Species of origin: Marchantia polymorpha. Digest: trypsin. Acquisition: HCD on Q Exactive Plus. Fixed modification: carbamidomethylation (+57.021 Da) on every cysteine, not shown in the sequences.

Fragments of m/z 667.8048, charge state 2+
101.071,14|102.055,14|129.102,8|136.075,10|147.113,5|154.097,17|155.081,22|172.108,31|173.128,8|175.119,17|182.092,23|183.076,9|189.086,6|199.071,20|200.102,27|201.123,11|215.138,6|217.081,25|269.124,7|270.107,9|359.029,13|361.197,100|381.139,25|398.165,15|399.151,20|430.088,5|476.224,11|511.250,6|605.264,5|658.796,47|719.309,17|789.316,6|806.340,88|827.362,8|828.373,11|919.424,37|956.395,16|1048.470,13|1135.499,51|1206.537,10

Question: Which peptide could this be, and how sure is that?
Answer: QASEISNEDWR [secure, 99%]

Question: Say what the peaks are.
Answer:
175.12,y1
361.20,y2
476.22,y3
605.26,y4
719.31,y5
806.34,y6
919.42,y7
1048.47,y8
1135.50,y9
1206.54,y10
200.10,b2
789.32,y6-NH3
182.09,b2-H2O
183.08,b2-NH3
269.12,b3-H2O
270.11,b3-NH3
398.17,b4-H2O
399.15,b4-NH3
511.25,b5-H2O
956.40,b9-H2O
101.07,a1
172.11,a2
658.80,p-H2O(2+)
173.13,internal IS-CO
189.09,internal SE-CO
199.07,internal SE-H2O
201.12,internal IS
217.08,internal SE
102.06,E immonium

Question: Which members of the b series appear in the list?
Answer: b2.